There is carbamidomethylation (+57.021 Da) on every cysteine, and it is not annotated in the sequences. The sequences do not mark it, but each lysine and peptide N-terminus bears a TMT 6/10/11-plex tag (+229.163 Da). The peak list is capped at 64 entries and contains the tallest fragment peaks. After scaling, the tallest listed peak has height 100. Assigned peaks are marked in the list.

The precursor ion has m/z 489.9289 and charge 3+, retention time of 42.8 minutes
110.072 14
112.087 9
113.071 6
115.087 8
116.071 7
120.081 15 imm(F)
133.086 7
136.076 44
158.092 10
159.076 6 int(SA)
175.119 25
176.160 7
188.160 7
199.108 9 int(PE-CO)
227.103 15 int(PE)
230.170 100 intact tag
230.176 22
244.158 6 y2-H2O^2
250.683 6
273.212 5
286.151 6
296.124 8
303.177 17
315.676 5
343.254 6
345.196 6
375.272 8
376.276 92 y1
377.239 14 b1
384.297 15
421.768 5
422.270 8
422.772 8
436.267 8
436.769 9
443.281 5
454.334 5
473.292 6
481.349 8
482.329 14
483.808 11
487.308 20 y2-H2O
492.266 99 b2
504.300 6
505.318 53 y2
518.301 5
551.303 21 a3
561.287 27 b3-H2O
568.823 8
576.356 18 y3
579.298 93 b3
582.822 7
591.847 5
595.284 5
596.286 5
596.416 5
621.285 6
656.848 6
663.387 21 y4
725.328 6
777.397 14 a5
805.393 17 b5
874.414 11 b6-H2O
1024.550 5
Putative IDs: {"FDSPESAEK": "99%"}
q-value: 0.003 | Protein match: Myelin expression factor 2 (MYEF2, Q9P2K5) | Taxon: Homo sapiens

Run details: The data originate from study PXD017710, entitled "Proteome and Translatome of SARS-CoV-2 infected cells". The sample under study is from Homo sapiens. The digestion used trypsin. Spectra were acquired by HCD fragmentation; the instrument was Q Exactive HF.